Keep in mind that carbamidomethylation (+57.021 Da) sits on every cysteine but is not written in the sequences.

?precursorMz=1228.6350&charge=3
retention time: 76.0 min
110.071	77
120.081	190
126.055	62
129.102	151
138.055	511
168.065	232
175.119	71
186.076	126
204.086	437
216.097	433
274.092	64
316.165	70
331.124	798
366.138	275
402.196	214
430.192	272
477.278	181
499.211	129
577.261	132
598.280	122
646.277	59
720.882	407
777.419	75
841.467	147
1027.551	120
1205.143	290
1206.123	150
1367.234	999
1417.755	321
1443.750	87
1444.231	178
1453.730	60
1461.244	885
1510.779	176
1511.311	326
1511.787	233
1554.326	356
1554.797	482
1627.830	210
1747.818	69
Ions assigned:
120.081 → Imm-F
175.119 → y1
216.097 → b2
331.124 → b3
402.196 → a4
430.192 → b4
477.278 → y8^2+
577.261 → b5
646.277 → b6-18
720.882 → y12^2+
777.419 → y13^2+
1205.143 → y21^2+
1367.234 → y24^2+
1417.755 → y25^2+
1554.326 → y28^2+
Potential peptides:
1) SQDVFSVSTPNLPQESLTSILPENFPVSPELRR (90%)
Modifications: none; Molecular formula: C163H259N43O54; Precursor error: -0.3 ppm; Intensity explained: 47%; Bond coverage: 11 of 32; Order taken from the database: S1-Q2, S6-S8, P10-L12, P13-I20, P22-F25, P26-R32

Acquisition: The sample was sourced from Homo sapiens. The sample: material: ejaculated spermatozoa. Protease for the digest: trypsin. Fragmentation type: HCD.